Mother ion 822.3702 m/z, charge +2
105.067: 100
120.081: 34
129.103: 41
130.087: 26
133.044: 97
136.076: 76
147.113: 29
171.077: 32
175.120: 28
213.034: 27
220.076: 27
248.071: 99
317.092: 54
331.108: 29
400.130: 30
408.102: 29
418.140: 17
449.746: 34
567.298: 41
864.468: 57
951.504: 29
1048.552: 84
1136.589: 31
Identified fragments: 147.11 y1 +K, 567.30 y4 +C(+57.02)FL, 864.47 y7 +PTV, 951.50 y8 +S, 1048.55 y9 +P, 248.07 b2 +SC(+57.02), 408.10 b3 +C(+57.02), 129.10 y1-H2O, 130.09 y1-NH3, 220.08 a2, 120.08 immonium F, 133.04 immonium C(cam)
Ranking:
1. SC(+57.02)C(+57.02)TSPSPTVC(+57.02)FLK (99%)
Molecular formula: C68H110N18O23S3
Explained intensity: 56%
Cleavages seen: 7 of 13
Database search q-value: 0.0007
Protein: Vitamin D-binding protein (GC, F6T0P6)
Organism: Equus caballus
Observed mass: 1642.726 Da
Peptide ends: one end was not made by the enzyme

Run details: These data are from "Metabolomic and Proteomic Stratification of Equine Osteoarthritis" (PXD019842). Sample organism: Equus caballus. Sample conditions: material: synovial fluid; extract: ProteoMiner depleted. Cleavage enzyme: trypsin. The instrument was Q Exactive.